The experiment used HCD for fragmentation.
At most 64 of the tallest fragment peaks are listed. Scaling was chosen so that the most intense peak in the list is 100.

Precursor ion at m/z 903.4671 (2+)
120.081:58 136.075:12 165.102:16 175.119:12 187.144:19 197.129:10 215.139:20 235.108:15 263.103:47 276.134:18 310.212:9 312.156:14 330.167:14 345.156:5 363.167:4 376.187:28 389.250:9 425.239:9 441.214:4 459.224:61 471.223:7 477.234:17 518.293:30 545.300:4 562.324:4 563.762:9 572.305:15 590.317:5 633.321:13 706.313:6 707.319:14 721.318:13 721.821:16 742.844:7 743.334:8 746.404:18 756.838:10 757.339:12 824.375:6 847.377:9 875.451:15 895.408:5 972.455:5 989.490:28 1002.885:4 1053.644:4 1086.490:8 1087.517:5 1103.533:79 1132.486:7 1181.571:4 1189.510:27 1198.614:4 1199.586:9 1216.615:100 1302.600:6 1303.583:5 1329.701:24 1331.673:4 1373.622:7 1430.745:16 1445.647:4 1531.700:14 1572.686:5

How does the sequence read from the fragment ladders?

The precursor at m/z 903.4671, charge 2+, has a neutral mass of 1804.920 Da.

y-ion series, C-terminus onward, starting at 19.018 (water plus a proton):
y1 175.119: +156.101 = R
y3 389.250: +214.131 = possibly L/I + T
y4 518.293: +129.043 = E
y5 633.321: +115.028 = D
y6 746.404: +113.083 = L/I
y7 875.451: +129.047 = E
y8 989.490: +114.039 = N
y9 1103.533: +114.043 = N
y10 1216.615: +113.082 = L/I
y11 1329.701: +113.086 = L/I
y12 1430.745: +101.044 = T
End of the y ladder to MH+: 375.18 = a gap of unknown composition

The b series goes from the N-terminus, and its starting value is a proton (1.007):
b2 263.103: +262.096 = possibly D + F, or M + M
b3 376.187: +113.084 = L/I
b4 477.234: +101.047 = T
b5 590.317: +113.083 = L/I

Reading, N- to C-terminus: <gap 262.096>LTLLNNELDE<gap 214.131>R (unresolved stretches are given as masses). L stands for leucine or isoleucine, which have the same mass.

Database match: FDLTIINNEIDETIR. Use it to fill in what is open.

262.096: FD, 262.095 by calculation
214.131: TI, 214.132 by calculation
The peptide's calculated mass is 1804.921 Da.

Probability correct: 99%
Matched peaks: 120.081 -> Imm-F | 175.119 -> y1 | 187.144 -> LT-CO internal | 197.129 -> LT-H2O internal | 215.139 -> LT internal | 235.108 -> a2 | 263.103 -> b2 | 312.156 -> DLT-H2O internal | 330.167 -> DLT internal | 376.187 -> b3 | 389.250 -> y3 | 459.224 -> b4-H2O | 471.223 -> INNE internal | 477.234 -> b4 | 518.293 -> y4 | 562.324 -> a5 | 572.305 -> b5-H2O | 590.317 -> b5 | 633.321 -> y5 | 746.404 -> y6 | 875.451 -> y7 | 972.455 -> y8-NH3 | 989.490 -> y8 | 1103.533 -> y9 | 1198.614 -> y10-H2O | 1199.586 -> y10-NH3 | 1216.615 -> y10 | 1329.701 -> y11 | 1430.745 -> y12